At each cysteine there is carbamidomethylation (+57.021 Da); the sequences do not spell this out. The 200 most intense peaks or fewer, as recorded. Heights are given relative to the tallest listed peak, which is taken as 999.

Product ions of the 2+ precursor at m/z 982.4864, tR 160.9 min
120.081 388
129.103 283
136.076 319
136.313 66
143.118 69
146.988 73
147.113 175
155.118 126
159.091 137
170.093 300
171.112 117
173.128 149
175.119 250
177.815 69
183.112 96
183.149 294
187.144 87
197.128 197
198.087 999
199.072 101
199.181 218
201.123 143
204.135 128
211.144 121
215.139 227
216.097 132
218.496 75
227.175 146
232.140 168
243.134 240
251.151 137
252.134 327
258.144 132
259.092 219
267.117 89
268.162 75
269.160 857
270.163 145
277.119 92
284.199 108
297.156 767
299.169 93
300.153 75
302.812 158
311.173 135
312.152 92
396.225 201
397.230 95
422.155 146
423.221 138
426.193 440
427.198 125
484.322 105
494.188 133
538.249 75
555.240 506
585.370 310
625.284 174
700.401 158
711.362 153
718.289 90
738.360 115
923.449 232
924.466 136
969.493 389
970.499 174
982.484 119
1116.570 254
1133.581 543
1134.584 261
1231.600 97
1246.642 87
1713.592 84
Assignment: [Delta:H(2)C(2)]-NGVEEYLPIGQLSDFEK (fairly confident)
Explained intensity: 61% | Species: Proteus mirabilis | Measured neutral mass: 1962.958 Da
Labelled peaks: 120.08: F immonium, 129.10: y1-18, 136.08: Y immonium, 143.12: int(IG-28), 147.11: y1, 170.09: a2, 171.11: int(IG), 173.13: int(LS-28), 183.11: int(LS-18), 183.15: int(LP-28), 198.09: b2, 201.12: int(LS), 211.14: int(LP), 258.14: y2-18, 259.09: int(EE), 269.16: a3, 270.16: a3 M+1, 277.12: int(FE), 297.16: b3, 299.17: int(IGQ), 396.23: int(PIGQ), 397.23: int(PIGQ) M+1, 422.16: int(EEY), 423.22: y3, 426.19: b4, 427.20: b4 M+1, 538.25: y4, 555.24: b5, 625.28: y5, 738.36: y6, 923.45: y8, 982.48: p(2+), 1133.58: y10, 1134.58: y10 M+1

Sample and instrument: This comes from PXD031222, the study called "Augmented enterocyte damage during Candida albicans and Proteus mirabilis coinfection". Organisms in this study: Candida albicans and Proteus mirabilis HI4320. Sample conditions: strain: HI4320; medium: KBM cell culture medium; treatment: none (unconditioned medium); time: 5 h. Peptides were produced with trypsin as the protease. Instrument for these spectra: Q Exactive HF.